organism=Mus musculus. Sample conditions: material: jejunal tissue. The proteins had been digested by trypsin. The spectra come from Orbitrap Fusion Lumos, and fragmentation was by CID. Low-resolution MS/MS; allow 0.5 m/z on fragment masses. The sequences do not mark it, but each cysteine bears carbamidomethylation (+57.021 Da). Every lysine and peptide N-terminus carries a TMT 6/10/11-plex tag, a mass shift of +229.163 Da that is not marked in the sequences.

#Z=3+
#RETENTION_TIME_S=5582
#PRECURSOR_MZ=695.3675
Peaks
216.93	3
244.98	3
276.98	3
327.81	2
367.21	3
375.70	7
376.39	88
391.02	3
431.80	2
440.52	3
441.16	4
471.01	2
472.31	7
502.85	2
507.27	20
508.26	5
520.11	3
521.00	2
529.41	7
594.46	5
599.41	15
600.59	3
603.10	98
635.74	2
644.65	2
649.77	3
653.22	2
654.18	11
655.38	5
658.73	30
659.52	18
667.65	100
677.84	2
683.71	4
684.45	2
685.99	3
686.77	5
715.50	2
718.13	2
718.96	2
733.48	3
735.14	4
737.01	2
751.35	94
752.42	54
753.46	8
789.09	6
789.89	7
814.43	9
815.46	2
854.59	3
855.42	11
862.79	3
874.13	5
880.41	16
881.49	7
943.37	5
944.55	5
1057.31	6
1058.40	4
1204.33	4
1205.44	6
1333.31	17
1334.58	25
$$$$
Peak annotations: y2 +MK 507.27, y3 +F 654.18, y3^2 327.81, y4 +P 751.35, y5 +E 880.41, y8^2 +ENF 635.74, b3 +QLQ 599.41, b5 +SQ 814.43, b6 +E 943.37, b6^2 472.31, b7^2 +N 529.41, b8^2 +F 603.10, b9 +E 1333.31, b9^2 667.65, b9-H2O^2 658.73, y1 or y4^2 376.39, y2 iso1 508.26, b3 iso1 600.59, y4 iso1 752.42, b5 iso1 815.46, y5 iso1 881.49
Candidate: QLQSQENFEPFMK (high)
Modifications: only the fixed ones
Formula: C88[13C]8H148N20[15N]2O27S
Precursor mass error: -0.4 ppm
Explained intensity: 75%
Bond coverage: 8 of 12
Protein: Fatty acid-binding protein, liver (Fabp1, P12710)
Protein positions: 8-20
Order taken from the database: Q1-Q3, S4-Q5, M12-K13